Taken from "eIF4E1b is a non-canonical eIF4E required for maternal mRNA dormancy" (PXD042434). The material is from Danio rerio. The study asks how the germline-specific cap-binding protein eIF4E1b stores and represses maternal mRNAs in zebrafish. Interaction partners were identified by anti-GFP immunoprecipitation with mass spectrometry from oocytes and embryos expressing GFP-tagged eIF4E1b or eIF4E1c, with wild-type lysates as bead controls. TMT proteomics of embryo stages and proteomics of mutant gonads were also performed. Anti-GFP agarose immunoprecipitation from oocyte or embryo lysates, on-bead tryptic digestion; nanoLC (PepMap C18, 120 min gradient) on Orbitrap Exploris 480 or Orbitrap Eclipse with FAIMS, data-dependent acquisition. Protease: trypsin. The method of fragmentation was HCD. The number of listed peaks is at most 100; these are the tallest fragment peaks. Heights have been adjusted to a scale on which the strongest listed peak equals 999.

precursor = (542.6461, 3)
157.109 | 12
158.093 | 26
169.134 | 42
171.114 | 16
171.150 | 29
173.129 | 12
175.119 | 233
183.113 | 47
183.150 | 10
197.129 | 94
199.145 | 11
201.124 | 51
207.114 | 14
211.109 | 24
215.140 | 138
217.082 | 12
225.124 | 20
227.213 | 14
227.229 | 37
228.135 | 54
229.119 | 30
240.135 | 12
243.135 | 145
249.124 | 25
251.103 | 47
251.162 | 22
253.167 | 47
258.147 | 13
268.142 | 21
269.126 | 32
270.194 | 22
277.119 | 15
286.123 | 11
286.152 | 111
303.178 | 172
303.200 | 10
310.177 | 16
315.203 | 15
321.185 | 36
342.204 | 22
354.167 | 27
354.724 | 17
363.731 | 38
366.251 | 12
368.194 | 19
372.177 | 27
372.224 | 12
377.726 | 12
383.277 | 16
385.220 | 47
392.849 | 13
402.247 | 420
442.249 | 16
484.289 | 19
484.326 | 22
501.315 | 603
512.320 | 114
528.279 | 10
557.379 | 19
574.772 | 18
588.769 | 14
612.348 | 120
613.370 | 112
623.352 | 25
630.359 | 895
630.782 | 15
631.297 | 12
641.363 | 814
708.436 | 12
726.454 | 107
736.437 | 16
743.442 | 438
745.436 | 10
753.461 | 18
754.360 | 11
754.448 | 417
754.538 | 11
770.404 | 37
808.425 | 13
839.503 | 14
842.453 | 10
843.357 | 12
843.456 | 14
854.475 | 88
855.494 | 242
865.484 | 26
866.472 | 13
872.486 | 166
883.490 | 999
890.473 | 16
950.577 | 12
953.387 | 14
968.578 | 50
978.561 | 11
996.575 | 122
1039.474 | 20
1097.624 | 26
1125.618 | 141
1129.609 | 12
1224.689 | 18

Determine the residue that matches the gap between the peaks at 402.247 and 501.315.
The difference is 99.068, which corresponds to valine (V), residue mass 99.068.

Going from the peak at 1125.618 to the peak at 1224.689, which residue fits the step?
The observed gap, 99.071, agrees with the residue mass of valine (V), 99.068.

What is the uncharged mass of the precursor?
Take the m/z, subtract 1.00728, multiply what remains by 3, and you get 1624.916 Da.

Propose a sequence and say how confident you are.
IRLEEIEIEVVQR
Estimated probability: 0.99

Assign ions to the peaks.
175.119 (y1), 303.178 (y2), 402.247 (y3), 501.315 (y4), 251.162 (y4++), 630.359 (y5), 743.442 (y6), 372.224 (y6++), 872.486 (y7), 270.194 (b2), 383.277 (b3), 512.320 (b4), 641.363 (b5), 321.185 (b5++), 754.448 (b6), 377.726 (b6++), 883.490 (b7), 442.249 (b7++), 996.575 (b8), 1125.618 (b9), 1224.689 (b10), 157.109 (y1-H2O), 158.093 (y1-NH3), 286.152 (y2-NH3), 385.220 (y3-NH3), 484.289 (y4-NH3), 612.348 (y5-H2O), 854.475 (y7-H2O), 253.167 (b2-NH3), 366.251 (b3-NH3), 623.352 (b5-H2O), 736.437 (b6-H2O), 865.484 (b7-H2O), 866.472 (b7-NH3), 978.561 (b8-H2O), 484.326 (a4), 613.370 (a5), 726.454 (a6), 855.494 (a7), 968.578 (a8), 1097.624 (a9), 171.150 (internal VV-CO), 199.145 (internal VV), 201.124 (internal EV-CO), 211.109 (internal EV-H2O), 215.140 (internal LE-CO), 225.124 (internal LE-H2O), 228.135 (internal VQ), 229.119 (internal EV), 243.135 (internal LE), 342.204 (internal IEV), 354.167 (internal LEE-H2O), 372.177 (internal LEE), 528.279 (internal RLEE)

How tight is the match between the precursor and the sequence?
Since the calculated m/z is 542.6455, the error works out to +1.0 ppm.

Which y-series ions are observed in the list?
y1, y2, y3, y4, y5, y6 and y7.